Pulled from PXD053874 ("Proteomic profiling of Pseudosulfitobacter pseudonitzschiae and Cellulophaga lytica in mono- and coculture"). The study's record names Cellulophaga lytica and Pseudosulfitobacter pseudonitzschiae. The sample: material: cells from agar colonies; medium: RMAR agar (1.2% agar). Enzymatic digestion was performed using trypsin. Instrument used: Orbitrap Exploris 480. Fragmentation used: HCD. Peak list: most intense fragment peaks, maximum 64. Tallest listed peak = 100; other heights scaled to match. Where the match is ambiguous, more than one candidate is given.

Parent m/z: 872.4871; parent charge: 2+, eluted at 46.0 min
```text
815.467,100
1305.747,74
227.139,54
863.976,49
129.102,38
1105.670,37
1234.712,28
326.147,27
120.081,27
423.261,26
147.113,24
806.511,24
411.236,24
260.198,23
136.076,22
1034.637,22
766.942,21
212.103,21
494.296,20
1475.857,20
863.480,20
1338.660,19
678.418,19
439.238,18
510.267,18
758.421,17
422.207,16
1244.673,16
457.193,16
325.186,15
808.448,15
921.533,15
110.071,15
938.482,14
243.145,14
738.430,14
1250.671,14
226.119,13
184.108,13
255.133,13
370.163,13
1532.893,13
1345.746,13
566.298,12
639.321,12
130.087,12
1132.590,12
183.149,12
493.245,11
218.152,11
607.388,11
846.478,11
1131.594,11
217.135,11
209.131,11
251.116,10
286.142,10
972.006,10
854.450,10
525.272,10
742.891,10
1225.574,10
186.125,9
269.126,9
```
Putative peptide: NPGGIAEALDKAIAYIK (99%)
Modifications: none; Matched intensity: 70%; Bond coverage: 16 of 16; Protein: Alanine--tRNA ligase (alaS, F0RBR1); Location: 855-871; Neutral mass: 1742.960 Da
Identified fragments: 129.102: y1-H2O; 130.087: y1-NH3; 136.076: imm(Y); 147.113: y1; 184.108: a2; 212.103: b2; 251.116: b3-H2O; 260.198: y2; 269.126: b3; 325.186: int(PGGI); 326.147: b4; 411.236: a5; 422.207: b5-NH3; 423.261: y3; 439.238: b5; 493.245: b6-NH3; 494.296: y4; 510.267: b6; 525.272: b11-NH3++; 607.388: y5; 639.321: b7; 678.418: y6; 738.430: y14++; 742.891: b15++; 758.421: y15-NH3++; 766.942: y15++; 806.511: y7; 815.467: y16++; 863.480: prec-H2O++; 863.976: prec-NH3++; 921.533: y8; 1034.637: y9; 1105.670: y10; 1234.712: y11; 1250.671: b13; 1305.747: y12; 1475.857: y14; 1532.893: y15